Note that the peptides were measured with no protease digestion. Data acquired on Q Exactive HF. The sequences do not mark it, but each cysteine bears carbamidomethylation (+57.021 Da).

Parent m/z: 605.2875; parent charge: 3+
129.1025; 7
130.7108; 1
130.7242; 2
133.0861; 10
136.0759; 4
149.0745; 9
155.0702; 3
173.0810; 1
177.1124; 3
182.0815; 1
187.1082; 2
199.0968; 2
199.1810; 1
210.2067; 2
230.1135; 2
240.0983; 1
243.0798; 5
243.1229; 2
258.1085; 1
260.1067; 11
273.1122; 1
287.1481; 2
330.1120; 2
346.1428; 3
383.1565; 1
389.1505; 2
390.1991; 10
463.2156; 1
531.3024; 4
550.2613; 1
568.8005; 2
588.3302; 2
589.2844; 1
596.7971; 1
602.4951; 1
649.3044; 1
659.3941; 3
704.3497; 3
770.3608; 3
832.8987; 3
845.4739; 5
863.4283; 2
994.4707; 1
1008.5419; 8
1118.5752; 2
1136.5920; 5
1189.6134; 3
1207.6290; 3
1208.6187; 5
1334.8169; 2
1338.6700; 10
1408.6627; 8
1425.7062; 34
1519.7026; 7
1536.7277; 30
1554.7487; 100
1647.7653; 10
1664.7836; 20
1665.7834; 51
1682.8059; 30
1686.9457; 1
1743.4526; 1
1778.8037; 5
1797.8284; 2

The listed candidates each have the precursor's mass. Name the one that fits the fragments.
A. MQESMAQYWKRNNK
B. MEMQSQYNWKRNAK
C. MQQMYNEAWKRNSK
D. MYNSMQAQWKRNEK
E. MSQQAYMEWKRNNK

A: MQESMAQYWKRNNK. b and y ions that find a matching peak: 13 for A, 2 for B, 3 for C, 2 for D and 4 for E.

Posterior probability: 99%
Marked peaks: y4 531.3024, y5 659.3941, y6 845.4739, y7 1008.5419, y8 1136.5920, y8^2+ 568.8005, y9 1207.6290, y10 1338.6700, y11 1425.7062, y12 1554.7487, y13 1682.8059, b2 260.1067, b3 389.1505, y1-H2O 129.1025, y11-H2O^2+ 704.3497, y12-H2O 1536.7277, y13-H2O 1664.7836, y13-NH3 1665.7834, y13-H2O^2+ 832.8987, b2-NH3 243.0798, internal-QE-CO 230.1135, internal-QE-H2O 240.0983, internal-QE 258.1085, Imm-Y 136.0759